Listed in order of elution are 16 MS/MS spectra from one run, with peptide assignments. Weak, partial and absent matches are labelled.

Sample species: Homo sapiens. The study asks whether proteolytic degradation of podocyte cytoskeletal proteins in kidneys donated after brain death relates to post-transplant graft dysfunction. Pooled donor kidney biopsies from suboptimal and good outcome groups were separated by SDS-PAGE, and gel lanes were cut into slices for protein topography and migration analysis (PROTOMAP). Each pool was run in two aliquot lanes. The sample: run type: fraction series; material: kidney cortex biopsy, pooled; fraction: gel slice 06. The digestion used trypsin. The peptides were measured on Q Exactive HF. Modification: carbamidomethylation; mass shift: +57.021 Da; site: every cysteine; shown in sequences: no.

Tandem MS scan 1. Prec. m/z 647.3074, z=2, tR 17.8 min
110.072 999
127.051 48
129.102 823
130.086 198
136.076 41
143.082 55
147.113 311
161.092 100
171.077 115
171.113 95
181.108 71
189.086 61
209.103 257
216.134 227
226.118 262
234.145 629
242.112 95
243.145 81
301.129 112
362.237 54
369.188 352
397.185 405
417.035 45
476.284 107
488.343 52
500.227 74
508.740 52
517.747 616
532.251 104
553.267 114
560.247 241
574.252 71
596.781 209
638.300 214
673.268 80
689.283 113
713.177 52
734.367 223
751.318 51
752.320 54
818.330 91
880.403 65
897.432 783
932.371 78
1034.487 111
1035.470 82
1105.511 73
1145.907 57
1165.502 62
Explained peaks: y1 (147.113); y2 (234.145); y3 (362.237); y4 (476.284); y6 (734.367); y7 (897.432); y8 (1034.487); y8(2+) (517.747); y9 (1105.511); y9(2+) (553.267); y10(2+) (596.781); b2 (189.086); b4 (397.185); b5 (560.247); b6 (689.283); b7 (818.330); b8 (932.371); b10(2+) (574.252); y1-H2O (129.102); y1-NH3 (130.086); y2-H2O (216.134); y7-NH3 (880.403); y8-H2O(2+) (508.740); b2-H2O (171.077); b3-H2O (242.112); a2 (161.092); a4 (369.188); a5 (532.251); precursor-H2O(2+) (638.300); internal-AH-CO (181.108); internal-AH (209.103); internal-NK (243.145); internal-HY (301.129); imm. H (110.072); imm. Y (136.076)
Hits:
  TSAHYEENKSK (confidence 99%)
Mods: none
Matched intensity: 88%
Taxon: Homo sapiens

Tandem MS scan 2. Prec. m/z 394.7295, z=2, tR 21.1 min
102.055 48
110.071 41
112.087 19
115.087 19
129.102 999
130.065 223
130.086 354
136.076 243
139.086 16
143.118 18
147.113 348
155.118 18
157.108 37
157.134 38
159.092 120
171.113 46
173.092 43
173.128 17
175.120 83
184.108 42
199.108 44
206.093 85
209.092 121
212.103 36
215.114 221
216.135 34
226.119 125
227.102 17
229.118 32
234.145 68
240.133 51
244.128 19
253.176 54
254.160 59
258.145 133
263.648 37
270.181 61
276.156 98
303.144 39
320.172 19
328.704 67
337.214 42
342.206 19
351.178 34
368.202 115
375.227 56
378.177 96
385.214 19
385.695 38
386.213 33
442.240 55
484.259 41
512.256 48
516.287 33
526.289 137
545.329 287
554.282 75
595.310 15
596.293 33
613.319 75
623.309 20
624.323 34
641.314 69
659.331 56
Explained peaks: y1 (147.113); y3 (375.227); y5 (545.329); b2 (244.128); y1-H2O (129.102); y1-NH3 (130.086); b2-H2O (226.119); b2-NH3 (227.102); b4-NH3(2+) (199.108); b6-H2O (624.323); a2 (216.135); precursor-NH3(2+) (386.213)
Hits:
  KDGLDLK (confidence 30%)
  none of these (confidence 70%)

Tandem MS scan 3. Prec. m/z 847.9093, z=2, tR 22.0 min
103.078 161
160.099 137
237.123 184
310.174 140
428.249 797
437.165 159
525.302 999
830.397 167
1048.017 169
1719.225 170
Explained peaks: y4 (428.249); y5 (525.302); a2 (237.123)
Hits:
  TYTVNHETSHPPPSK (confidence 60%)
  none of these (confidence 40%)

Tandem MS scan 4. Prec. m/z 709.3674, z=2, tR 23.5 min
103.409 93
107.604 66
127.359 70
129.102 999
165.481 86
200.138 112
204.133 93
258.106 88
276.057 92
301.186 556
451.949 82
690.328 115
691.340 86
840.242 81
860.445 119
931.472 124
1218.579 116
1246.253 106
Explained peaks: y7 (690.328); y9 (860.445); y10 (931.472); y13 (1218.579); b2 (200.138)
Hits:
  AKSAEAGIAGEAQSK (confidence 90%)
Mods: none
Matched intensity: 19%
Taxon: Homo sapiens

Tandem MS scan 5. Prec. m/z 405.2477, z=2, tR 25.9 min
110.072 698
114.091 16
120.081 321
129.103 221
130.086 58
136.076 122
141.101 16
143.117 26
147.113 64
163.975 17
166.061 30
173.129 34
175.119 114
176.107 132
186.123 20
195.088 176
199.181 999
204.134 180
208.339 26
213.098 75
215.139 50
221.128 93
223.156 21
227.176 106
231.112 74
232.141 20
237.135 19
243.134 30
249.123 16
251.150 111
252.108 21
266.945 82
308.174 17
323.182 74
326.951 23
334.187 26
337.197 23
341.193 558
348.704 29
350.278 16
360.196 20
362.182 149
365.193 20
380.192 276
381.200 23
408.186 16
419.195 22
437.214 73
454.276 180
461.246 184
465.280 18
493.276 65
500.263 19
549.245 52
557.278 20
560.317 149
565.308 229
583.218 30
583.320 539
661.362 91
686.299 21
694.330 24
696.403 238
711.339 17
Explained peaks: y1 (147.113); y2 (204.134); y3 (341.193); y4 (454.276); y5 (583.320); y6 (696.403); y6(2+) (348.704); b2 (227.176); y1-H2O (129.103); y1-NH3 (130.086); y2-H2O (186.123); y3-H2O (323.182); y5-H2O (565.308); a2 (199.181); internal-HG (195.088); internal-IE-CO (215.139); internal-IH-CO (223.156); internal-IE (243.134); internal-IH (251.150); internal-IHG (308.174); internal-EIH-H2O (362.182); internal-EIH (380.192); internal-EIHG (437.214); internal-IEIH (493.276); imm. H (110.072)
Hits:
  LIEIHGK (confidence 99%)
Mods: none
Matched intensity: 71%

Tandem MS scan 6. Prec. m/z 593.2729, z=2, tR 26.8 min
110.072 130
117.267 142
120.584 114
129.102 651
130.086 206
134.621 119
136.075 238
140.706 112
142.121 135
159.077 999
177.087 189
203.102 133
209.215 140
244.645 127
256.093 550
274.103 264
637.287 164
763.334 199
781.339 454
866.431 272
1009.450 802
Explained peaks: y2 (177.087); b5 (637.287); b7 (781.339); b9 (1009.450); y2-H2O (159.077); y3-H2O (274.103); b7-H2O (763.334); imm. Y (136.075)
Hits:
  YSRTEGSLDGT (confidence 90%)
Mods: none
Matched intensity: 54%
Taxon: Homo sapiens

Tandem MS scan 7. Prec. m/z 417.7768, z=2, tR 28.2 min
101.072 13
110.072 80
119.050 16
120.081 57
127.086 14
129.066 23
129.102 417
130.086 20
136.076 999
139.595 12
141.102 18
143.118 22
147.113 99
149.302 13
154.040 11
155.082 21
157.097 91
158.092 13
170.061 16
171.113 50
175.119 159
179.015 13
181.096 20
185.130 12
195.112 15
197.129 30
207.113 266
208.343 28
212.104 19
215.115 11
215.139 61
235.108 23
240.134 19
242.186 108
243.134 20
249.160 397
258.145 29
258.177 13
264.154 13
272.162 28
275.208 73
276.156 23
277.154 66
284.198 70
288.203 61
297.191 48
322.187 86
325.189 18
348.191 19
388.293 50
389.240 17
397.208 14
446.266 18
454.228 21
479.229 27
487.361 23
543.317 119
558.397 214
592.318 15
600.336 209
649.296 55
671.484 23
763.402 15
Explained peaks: y1 (147.113); y2 (275.208); y3 (388.293); y4 (487.361); y5 (558.397); y6 (671.484); b2 (277.154); b3 (348.191); y1-H2O (129.102); y1-NH3 (130.086); a2 (249.160); internal-AV-CO (143.118); internal-AV (171.113); internal-IA (185.130); internal-LK (242.186); internal-IAV (284.198); imm. Y (136.076)
Hits:
  YIAVLKK (confidence 99%)
Mods: none
Matched intensity: 58%
Taxon: Homo sapiens

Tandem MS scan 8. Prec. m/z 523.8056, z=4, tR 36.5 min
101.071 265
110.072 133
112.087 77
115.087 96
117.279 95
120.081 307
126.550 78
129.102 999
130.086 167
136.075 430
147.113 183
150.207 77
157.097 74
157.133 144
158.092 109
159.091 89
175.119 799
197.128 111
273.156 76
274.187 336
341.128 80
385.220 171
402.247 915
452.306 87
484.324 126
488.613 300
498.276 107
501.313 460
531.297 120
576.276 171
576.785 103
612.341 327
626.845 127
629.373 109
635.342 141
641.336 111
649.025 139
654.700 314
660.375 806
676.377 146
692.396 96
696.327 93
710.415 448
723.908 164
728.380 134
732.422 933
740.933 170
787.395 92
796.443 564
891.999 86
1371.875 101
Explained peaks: y1 (175.119); y2 (274.187); y3 (402.247); y4 (501.313); y5 (629.373); y17(3+) (660.375); b4 (484.324); b6 (710.415); b13(2+) (732.422); b13(3+) (488.613); b14(2+) (796.443); b14(3+) (531.297); y1-NH3 (158.092); y3-NH3 (385.220); y5-NH3 (612.341); y11-NH3(2+) (626.845); b2-H2O (197.128); b6-H2O (692.396); b13-NH3(2+) (723.908); imm. Q (101.071); imm. R-NH3 (112.087)
Hits:
  ITRLPELKRPSGDQVQVR (confidence 90%)
Mods: none
Matched intensity: 59%
Taxon: Homo sapiens

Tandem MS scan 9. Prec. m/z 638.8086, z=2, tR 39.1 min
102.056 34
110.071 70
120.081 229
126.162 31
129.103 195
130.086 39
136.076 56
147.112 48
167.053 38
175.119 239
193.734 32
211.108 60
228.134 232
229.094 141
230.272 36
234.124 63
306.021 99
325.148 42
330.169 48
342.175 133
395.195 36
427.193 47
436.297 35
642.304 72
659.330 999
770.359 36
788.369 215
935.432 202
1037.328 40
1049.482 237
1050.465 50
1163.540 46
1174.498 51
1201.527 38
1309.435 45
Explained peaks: y1 (175.119); y5 (659.330); y5(2+) (330.169); y6 (788.369); y7 (935.432); y8 (1049.482); y9 (1163.540); b2 (228.134); b3 (342.175); y5-NH3 (642.304); y6-H2O (770.359); b2-NH3 (211.108); b3-NH3 (325.148); internal-NN (229.094); imm. E (102.056); imm. F (120.081)
Hits:
  INNFEPNCLR (confidence 99%)
Mods: only the fixed ones
Matched intensity: 74%
Taxon: Homo sapiens

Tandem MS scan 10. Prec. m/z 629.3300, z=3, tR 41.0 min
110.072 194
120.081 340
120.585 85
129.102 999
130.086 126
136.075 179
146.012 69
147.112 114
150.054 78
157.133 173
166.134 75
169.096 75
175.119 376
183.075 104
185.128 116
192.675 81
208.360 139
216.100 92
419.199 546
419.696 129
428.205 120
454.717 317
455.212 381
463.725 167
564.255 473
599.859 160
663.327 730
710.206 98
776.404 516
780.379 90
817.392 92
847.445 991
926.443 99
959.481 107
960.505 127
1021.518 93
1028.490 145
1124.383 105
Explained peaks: y1 (175.119); y5 (564.255); y6 (663.327); y7 (776.404); y8 (847.445); b7(2+) (428.205); b8 (926.443); b8(2+) (463.725); b2-NH3 (183.075); b7-H2O(2+) (419.199); b7-NH3(2+) (419.696); b8-H2O(2+) (454.717); b8-NH3(2+) (455.212); b9-H2O (1021.518); internal-AL-CO (157.133); internal-AL (185.128)
Hits:
  QAQRQENALAIVNSGMR (confidence 90%)
Mods: none
Matched intensity: 60%
Taxon: Homo sapiens

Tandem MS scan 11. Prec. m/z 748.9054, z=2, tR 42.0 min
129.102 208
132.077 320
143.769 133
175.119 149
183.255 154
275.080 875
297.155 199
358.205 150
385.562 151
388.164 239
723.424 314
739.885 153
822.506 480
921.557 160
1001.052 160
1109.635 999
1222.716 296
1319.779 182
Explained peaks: y1 (175.119); y6 (723.424); y8 (921.557); y10 (1109.635); y11 (1222.716); b2 (275.080); b3 (388.164)
Hits:
  NCISTVVHQGLIR (confidence 99%)
Mods: only the fixed ones
Matched intensity: 57%
Taxon: Homo sapiens

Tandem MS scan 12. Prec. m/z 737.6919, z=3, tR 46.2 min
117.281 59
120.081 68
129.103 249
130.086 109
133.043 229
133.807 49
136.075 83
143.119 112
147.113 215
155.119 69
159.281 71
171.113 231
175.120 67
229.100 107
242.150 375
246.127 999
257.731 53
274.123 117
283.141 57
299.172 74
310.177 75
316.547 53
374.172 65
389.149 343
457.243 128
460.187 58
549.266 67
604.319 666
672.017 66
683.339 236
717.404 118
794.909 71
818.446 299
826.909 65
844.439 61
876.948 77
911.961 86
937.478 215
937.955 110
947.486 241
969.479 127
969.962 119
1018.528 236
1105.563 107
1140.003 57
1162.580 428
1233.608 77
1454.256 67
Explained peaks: y1 (147.113); y2 (310.177); y3 (457.243); y5 (683.339); y13(2+) (826.909); y15(2+) (911.961); y16(2+) (969.479); b2 (274.123); b3 (389.149); b4 (460.187); y1-H2O (129.103); y1-NH3 (130.086); y13-CH4SO(2+) (794.909); y16-CH4SO(2+) (937.478); a1 (133.043); a2 (246.127); internal-PEF (374.172); imm. F (120.081); imm. Y (136.075)
Hits:
  CLDAVVSTRHEM[Oxidation]LPEFYK (confidence 90%)
Mods: oxidation on M12
Matched intensity: 46%
Taxon: Homo sapiens

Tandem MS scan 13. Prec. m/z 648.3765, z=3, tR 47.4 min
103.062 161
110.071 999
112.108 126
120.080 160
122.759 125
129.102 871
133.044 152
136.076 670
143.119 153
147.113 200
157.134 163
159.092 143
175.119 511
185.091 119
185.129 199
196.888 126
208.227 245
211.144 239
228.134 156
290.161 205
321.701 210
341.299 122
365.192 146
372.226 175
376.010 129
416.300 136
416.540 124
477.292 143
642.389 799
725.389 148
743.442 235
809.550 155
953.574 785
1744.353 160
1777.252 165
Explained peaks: y1 (175.119); y3 (416.300); y5 (642.389); y5(2+) (321.701); y6 (743.442); y6(2+) (372.226); y8 (953.574); y8(2+) (477.292); b4 (365.192); b3-H2O (290.161); a2 (143.119); internal-SP (185.091); internal-PL (211.144); internal-LN (228.134); imm. H (110.071)
Hits:
  GLHGPLTLNSPLTPEKIR (confidence 90%)
Mods: none
Matched intensity: 54%
Taxon: Homo sapiens

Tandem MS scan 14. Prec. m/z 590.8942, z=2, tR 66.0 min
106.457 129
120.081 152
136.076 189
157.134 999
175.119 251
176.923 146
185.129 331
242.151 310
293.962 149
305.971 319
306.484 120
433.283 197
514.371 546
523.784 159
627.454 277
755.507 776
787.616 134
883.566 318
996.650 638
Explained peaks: y1 (175.119); y4 (514.371); y5 (627.454); y6 (755.507); y7 (883.566); y8 (996.650); b2 (185.129); a2 (157.134); internal-LQ (242.151)
Hits:
  AILQQILLLR (confidence 99%)
Mods: none
Matched intensity: 72%
Taxon: Homo sapiens

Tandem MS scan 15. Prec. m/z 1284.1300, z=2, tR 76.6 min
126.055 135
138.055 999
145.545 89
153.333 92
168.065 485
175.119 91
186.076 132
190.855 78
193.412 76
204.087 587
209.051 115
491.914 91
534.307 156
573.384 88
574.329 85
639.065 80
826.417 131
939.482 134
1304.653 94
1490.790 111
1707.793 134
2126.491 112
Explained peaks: y1 (175.119); y6 (574.329); y8 (826.417); y12 (1304.653); y14 (1490.790); y16 (1707.793)
Hits:
  GLGESGVFLGCSVFFAIHDAVSAAR (confidence 90%)
Mods: only the fixed ones
Matched intensity: 16%
Taxon: Homo sapiens

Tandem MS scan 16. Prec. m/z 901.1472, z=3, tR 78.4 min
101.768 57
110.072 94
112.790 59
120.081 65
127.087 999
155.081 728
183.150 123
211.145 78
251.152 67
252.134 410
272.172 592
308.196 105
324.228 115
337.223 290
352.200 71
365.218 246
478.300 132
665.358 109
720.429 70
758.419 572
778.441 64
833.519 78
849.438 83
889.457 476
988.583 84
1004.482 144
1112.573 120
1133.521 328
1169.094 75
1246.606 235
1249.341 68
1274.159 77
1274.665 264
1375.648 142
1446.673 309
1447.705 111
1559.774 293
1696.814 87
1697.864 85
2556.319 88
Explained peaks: y2 (272.172); y6 (758.419); y7 (889.457); y8 (1004.482); y9 (1133.521); y10 (1246.606); y11 (1375.648); y12 (1446.673); y13 (1559.774); y14 (1696.814); y19(2+) (1112.573); y20(2+) (1169.094); y22(2+) (1274.159); b2 (155.081); b3 (252.134); b4 (365.218); b5 (478.300); b7 (720.429); a2 (127.087); a4 (337.223); internal-PI-CO (183.150); internal-PI (211.145); internal-LH (251.152); internal-PPI (308.196); internal-PII (324.228); imm. H (110.072); imm. F (120.081)
Hits:
  GPPIILEATLHLAEIEDMPLFEPR (confidence 99%)
Mods: none
Matched intensity: 85%
Taxon: Homo sapiens